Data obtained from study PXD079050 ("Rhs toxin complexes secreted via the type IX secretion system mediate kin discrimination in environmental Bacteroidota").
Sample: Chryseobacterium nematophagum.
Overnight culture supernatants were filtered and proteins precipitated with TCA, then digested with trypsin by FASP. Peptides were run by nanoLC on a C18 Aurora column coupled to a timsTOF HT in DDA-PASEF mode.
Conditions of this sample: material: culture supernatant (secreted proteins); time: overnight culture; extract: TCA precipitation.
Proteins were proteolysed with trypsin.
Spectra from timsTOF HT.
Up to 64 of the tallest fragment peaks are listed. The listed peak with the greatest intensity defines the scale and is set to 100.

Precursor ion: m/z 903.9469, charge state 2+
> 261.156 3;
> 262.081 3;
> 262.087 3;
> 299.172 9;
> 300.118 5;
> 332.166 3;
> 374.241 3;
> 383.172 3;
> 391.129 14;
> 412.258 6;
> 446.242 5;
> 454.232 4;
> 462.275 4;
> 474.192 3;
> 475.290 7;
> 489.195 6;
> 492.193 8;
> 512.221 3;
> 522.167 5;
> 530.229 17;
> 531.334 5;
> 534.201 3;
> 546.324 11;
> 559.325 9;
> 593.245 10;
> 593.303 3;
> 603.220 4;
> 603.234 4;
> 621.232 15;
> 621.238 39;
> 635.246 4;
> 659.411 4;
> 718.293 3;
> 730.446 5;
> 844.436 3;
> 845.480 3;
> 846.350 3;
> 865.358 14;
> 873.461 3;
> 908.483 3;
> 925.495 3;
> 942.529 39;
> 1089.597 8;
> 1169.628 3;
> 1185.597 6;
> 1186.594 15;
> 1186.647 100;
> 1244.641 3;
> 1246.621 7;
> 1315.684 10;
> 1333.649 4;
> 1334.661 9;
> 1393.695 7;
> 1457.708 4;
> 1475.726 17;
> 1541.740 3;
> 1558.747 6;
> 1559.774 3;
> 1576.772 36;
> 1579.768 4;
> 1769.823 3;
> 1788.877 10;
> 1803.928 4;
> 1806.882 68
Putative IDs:
1. MVTC(cam)EPFPDALATINK | 99%
PTMs: carbamidomethylation on C4 | Intensity explained: 68% | Bonds covered: 13 of 15 | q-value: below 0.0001 | Precursor neutral mass: 1805.879 Da
Fragment annotation: 261.156 is y2; 374.241 is y3; 475.290 is y4; 546.324 is y5; 659.411 is y6; 730.446 is y7; 845.480 is y8; 942.529 is y9; 1089.597 is y10; 1186.647 is y11; 1315.684 is y12; 1475.726 is y13; 1576.772 is y14; 332.166 is b3; 492.193 is b4; 621.238 is b5; 718.293 is b6; 865.358 is b7; 925.495 is y9-NH3; 1169.628 is y11-NH3; 1457.708 is y13-H2O; 1558.747 is y14-H2O; 603.220 is b5-H2O; 593.245 is a5; 1806.882 is prec; 262.087 is internal TC(cam); 391.129 is internal TC(cam)E; 534.201 is internal C(cam)EPF